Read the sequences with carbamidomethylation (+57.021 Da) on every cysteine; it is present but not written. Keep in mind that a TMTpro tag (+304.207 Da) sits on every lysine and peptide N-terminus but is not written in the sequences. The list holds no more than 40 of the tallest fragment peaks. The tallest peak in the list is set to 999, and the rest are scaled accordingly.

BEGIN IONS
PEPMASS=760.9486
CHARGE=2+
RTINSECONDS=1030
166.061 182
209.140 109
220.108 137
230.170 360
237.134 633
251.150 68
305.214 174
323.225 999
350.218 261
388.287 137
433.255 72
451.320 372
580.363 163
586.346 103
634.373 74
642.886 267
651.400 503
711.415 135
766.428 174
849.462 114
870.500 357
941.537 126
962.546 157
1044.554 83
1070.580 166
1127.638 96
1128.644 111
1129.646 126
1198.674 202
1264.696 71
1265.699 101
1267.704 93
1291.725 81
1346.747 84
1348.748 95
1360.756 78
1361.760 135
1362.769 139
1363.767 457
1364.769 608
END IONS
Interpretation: VHLTDAEK
Probability correct: 99%
Close rivals: none
Chemical formula: C55[13C]14H115N13[15N]4O20 | Precursor error: -1.9 ppm | Bond coverage: 4 of 7 | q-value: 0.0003 | Observed mass: 1519.883 Da
Explained peaks: whole tag = 305.21, y1 = 451.32, y2 = 580.36, y3-NH3 = 634.37, y3 = 651.40, y4 = 766.43, y5-H2O = 849.46, b5 = 870.50, b6 = 941.54, y6-H2O = 962.55, b7 = 1070.58

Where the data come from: The analysed material came from Mus musculus. The sample was digested using trypsin. Tandem mass spectra were obtained on Q Exactive HF.